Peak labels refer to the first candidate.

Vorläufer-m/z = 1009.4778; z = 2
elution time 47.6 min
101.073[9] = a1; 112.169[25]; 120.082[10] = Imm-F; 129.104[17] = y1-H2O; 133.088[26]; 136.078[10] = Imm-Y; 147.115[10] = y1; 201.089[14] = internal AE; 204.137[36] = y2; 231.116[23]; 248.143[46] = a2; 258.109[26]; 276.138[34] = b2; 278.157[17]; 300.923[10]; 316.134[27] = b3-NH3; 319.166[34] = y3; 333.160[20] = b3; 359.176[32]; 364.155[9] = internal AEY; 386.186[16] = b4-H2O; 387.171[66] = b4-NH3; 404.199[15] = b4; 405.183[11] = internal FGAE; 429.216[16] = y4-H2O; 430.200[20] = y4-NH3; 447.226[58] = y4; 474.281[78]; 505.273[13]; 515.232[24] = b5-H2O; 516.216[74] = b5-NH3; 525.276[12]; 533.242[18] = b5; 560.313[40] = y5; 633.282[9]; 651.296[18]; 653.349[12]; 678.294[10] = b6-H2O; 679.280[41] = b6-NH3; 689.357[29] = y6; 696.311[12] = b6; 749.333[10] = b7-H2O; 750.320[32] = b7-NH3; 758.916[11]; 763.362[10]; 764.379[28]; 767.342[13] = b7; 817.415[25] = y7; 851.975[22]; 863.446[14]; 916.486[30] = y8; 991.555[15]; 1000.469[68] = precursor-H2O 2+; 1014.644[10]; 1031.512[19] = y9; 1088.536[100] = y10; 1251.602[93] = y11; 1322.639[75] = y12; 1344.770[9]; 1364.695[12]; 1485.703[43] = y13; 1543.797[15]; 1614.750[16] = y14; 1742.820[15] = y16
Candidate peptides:
  QFGAEYAYGDVQEIQDGK - 99%
Theoretical neutral mass: 2016.9065 Da; Share of listed intensity explained: 74%; Cleavages seen: 16 of 17; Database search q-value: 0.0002; Order not fixed by the main ion series: Q1-F2

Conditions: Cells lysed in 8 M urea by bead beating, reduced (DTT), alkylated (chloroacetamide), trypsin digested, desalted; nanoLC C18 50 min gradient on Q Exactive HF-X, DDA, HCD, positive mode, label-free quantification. The sample: material: bacterial cells; medium: meat simulation medium; time: exponential growth phase. Digestion enzyme: trypsin. MS2 spectra: HCD, acquired on Q Exactive HF-X.